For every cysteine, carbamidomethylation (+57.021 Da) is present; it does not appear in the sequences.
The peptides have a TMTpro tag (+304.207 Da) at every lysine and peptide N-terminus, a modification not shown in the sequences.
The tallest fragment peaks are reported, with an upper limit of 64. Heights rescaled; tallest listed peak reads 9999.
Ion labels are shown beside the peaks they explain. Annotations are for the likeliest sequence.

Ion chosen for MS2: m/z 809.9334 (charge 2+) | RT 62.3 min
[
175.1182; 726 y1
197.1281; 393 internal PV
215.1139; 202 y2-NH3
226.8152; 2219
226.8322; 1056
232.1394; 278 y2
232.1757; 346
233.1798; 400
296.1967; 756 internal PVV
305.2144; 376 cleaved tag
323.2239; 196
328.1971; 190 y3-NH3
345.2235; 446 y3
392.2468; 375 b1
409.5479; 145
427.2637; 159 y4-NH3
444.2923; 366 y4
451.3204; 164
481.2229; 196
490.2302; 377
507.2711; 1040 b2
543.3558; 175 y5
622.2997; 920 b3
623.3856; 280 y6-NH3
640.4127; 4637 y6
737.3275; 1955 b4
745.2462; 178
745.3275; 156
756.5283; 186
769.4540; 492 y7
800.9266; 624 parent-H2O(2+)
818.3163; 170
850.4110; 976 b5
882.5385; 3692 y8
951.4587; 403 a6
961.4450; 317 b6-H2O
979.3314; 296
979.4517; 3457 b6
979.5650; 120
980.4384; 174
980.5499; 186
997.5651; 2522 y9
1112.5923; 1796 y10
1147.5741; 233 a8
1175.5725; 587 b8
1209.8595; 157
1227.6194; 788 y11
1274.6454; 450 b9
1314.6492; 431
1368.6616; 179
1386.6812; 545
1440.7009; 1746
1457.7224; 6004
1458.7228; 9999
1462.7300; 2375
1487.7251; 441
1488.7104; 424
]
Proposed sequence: SDDDLEPVVIGR
Estimated probability: 99%
Alternative assignments: none
Calculated mass: 1617.8535 Da | Mass error: -0.7 ppm | Intensity explained: 51% | Bonds covered: 11 of 11 | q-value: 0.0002 | Stretches of unproven order: none

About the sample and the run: Peptides were generated by digestion with trypsin. Tandem mass spectra were obtained on Orbitrap Fusion Lumos.